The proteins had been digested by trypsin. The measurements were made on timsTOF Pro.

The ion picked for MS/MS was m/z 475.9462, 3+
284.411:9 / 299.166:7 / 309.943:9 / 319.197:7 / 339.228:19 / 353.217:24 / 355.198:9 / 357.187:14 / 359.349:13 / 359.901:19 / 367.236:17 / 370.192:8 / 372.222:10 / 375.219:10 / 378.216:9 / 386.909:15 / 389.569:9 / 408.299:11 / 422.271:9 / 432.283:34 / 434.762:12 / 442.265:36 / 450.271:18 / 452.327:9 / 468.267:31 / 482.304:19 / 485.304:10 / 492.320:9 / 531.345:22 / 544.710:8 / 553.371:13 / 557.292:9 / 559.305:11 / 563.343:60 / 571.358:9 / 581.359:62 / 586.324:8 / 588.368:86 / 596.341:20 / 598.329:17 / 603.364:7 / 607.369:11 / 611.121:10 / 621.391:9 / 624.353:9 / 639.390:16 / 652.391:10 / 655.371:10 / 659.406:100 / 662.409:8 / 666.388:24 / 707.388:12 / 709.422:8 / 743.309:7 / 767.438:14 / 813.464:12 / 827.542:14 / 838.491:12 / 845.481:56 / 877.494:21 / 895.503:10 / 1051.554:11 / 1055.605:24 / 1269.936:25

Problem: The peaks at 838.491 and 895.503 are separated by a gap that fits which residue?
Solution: The gap amounts to 57.012; the matching residue is glycine (G) at residue mass 57.021.

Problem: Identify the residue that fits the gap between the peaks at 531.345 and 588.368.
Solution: The gap equals 57.023 and corresponds to glycine (G), which has a residue mass of 57.021.

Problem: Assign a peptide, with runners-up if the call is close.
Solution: EKLPLWAGVLATK
Estimated confidence: 99%

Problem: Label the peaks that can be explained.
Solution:
319.197 y(3)
432.283 y(4)
531.345 y(5)
588.368 y(6)
659.406 y(7)
845.481 y(8)
1055.605 y(10)
581.359 b(5)
767.438 b(6)
838.491 b(7)
895.503 b(8)
353.217 b(3)-H2O
450.271 b(4)-H2O
563.343 b(5)-H2O
375.219 b(6)-H2O++
877.494 b(8)-H2O
553.371 a(5)

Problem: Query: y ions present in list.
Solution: y3, y4, y5, y6, y7, y8 and y10.

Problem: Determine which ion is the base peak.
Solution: Assignment for m/z 659.406: y(7), i.e. the last 7 residues (AGVLATK), charge 1+.

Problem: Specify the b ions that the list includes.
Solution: b5, b6, b7 and b8.